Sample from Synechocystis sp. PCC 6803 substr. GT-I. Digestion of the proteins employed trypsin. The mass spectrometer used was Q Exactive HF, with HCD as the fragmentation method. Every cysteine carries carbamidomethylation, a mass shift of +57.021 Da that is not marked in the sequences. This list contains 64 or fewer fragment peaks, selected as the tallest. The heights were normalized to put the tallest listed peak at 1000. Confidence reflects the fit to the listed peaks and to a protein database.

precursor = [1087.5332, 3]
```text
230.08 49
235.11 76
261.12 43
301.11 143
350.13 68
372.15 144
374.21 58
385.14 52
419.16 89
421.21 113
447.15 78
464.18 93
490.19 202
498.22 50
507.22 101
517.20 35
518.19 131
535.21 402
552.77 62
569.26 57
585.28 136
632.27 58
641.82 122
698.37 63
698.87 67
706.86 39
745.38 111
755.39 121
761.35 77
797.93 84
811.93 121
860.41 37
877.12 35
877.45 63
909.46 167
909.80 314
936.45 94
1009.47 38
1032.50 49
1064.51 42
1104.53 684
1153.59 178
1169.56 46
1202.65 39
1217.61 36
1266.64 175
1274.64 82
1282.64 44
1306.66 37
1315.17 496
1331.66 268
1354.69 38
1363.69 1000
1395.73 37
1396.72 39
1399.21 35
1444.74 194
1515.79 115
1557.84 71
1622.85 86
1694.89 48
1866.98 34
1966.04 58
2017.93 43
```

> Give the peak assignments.
y3 +AQR 374.21; y6 +EIE 745.38; y7 +D 860.41; y9 +PF 1104.53; y9^2+ 552.77; y10 +I 1217.61; y11 +G 1274.64; y12 +G 1331.66; y13 +L 1444.74; y14 +L 1557.84; y15 +H 1694.89; y17 +TA 1866.98; y18 +V 1966.04; y21^2+ +PQD 1153.59; y23^2+ +PE 1266.64; y24^2+ +P 1315.17; y25^2+ +P 1363.69; y26^2+ +A 1399.21; b2 +YA 235.11; b3 +D 350.13; b4 +N 464.18; b5 +A 535.21; b6 +P 632.27; y24-17^2+ 1306.66; y25-18^2+ 1354.69; b4-17 447.15; b5-18 517.20; b5-17 518.19; a5 507.22; int. DN 230.08; int. ADN 301.11; int. ADNA 372.15; int. PPPE 421.21

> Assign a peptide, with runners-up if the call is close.
YADNAPPPEPQDVTAHLLGGIPFDEIEAQR
Probability correct: 99%

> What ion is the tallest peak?
The identity of the m/z 1363.69 peak is y25^2+: the last 25 residues (PPPEPQDVTAHLLGGIPFDEIEAQR), charge 2+.

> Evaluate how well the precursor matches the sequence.
Theory gives m/z 1087.5335; the error is then -0.2 ppm.

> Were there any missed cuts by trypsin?
None.